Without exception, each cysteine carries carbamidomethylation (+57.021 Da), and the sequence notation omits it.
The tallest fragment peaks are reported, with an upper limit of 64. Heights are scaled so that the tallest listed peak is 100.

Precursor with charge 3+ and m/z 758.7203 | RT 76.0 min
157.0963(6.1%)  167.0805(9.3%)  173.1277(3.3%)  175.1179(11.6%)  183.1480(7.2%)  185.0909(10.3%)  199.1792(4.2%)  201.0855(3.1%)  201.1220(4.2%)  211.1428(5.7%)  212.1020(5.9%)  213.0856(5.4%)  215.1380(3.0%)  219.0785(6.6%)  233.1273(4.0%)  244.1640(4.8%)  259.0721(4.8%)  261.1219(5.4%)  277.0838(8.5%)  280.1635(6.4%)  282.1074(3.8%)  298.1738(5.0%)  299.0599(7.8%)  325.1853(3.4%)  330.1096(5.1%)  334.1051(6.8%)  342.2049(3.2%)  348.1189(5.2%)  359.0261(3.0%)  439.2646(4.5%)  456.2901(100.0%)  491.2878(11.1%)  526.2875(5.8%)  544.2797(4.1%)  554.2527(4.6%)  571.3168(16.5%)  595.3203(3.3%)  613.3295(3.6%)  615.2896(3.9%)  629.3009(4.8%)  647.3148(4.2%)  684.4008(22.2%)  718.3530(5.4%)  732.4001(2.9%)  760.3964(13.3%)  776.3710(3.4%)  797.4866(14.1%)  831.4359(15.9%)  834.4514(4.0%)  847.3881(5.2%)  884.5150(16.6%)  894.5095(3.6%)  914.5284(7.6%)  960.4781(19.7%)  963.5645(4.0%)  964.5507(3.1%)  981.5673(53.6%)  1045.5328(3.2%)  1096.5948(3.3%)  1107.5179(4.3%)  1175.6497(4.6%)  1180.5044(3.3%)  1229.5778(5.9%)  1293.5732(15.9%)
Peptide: IPFGPTFAEM[Oxidation]ADPSLIDPALR - high
Calculated monoisotopic mass: 2273.1402 Da
Precursor error: -0.5 ppm
Matched intensity: 81%
Protein: Pyridoxal-5'-phosphate-dependent enzyme, beta subunit (Moth_2000, Q2RGZ3)
Measured neutral mass: 2273.139 Da
Residues the ladder does not order: I1-P2, F3-T6, P18-L20
Interpreted peaks: internal-PS-CO = 157.10; internal-PS-H2O = 167.08; internal-SL-CO = 173.13; y1 = 175.12; a2 = 183.15; internal-PS = 185.09; internal-AE = 201.09; internal-SL = 201.12; b2 = 211.14; internal-DP = 213.09; internal-M[Oxidation]A = 219.08; internal-EM[Oxidation]-H2O = 259.07; internal-EM[Oxidation] = 277.08; internal-PSL-H2O = 280.16; internal-PSL = 298.17; internal-AEM[Oxidation]-H2O = 330.11; internal-M[Oxidation]AD = 334.11; internal-AEM[Oxidation] = 348.12; y4-NH3 = 439.26; y4 = 456.29; y9(2+) = 491.29; internal-PSLID = 526.29; y5 = 571.32; b6-H2O = 595.32; b6 = 613.33; internal-PFGPTF = 647.31; y6 = 684.40; a7 = 732.40; b7 = 760.40; y7 = 797.49; b8 = 831.44; y8 = 884.52; b9 = 960.48; y9-H2O = 963.56; y9 = 981.57; y10 = 1096.59; b10 = 1107.52; b12-CH4SO = 1229.58; b12 = 1293.57

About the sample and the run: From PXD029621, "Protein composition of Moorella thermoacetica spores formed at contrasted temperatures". Species sampled: Moorella thermoacetica ATCC 39073. Experimental condition: strain: ATCC 39073; material: spores; treatment: sporulation at 55 °C; medium: meat liver agar; extract: total spore protein extract. The proteins underwent trypsin digestion. The fragmentation method was HCD, and the measurements were made on Exactive Plus.